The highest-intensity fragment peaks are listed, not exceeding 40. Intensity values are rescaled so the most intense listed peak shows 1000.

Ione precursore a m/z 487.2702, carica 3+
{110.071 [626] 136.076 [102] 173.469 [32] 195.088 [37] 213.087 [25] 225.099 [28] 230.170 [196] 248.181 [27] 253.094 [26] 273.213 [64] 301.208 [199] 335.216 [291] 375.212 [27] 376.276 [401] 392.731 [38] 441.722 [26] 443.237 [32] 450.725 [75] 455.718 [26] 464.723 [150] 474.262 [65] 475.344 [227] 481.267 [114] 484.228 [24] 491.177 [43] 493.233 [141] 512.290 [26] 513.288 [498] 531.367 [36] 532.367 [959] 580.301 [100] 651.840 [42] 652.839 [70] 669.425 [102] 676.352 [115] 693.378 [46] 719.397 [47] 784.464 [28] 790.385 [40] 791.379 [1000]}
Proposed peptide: [TMT6plex]-APDYDHGVK[TMT6plex], 0.99
Mass error: +1.0 ppm | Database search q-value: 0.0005 | Neutral mass: 1458.789 Da
Peaks accounted for:
b5	791.379
y3	532.367
immonium H	110.071
b3	513.288
y1	376.276
y4^2	335.216
y2	475.344
b1	301.208
whole tag	230.170
b6^2	464.723
b7^2	493.233
b4	676.352
p-18^3	481.267
immonium Y	136.076
y4	669.425
y8^2	580.301
y6^2	474.262
a1	273.213
int(PDYD)	491.177
y5^2	392.731
int(HG)	195.088
int(DH-28)	225.099
int(DH)	253.094
b6-18^2	455.718
int(PD)	213.087
b7-18^2	484.228

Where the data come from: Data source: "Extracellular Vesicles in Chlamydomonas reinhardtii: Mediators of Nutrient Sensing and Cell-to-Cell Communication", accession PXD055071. Organism of origin: Chlamydomonas reinhardtii. Enzymatic digestion was performed using trypsin. Fragmentation: HCD; instrument: Orbitrap Fusion.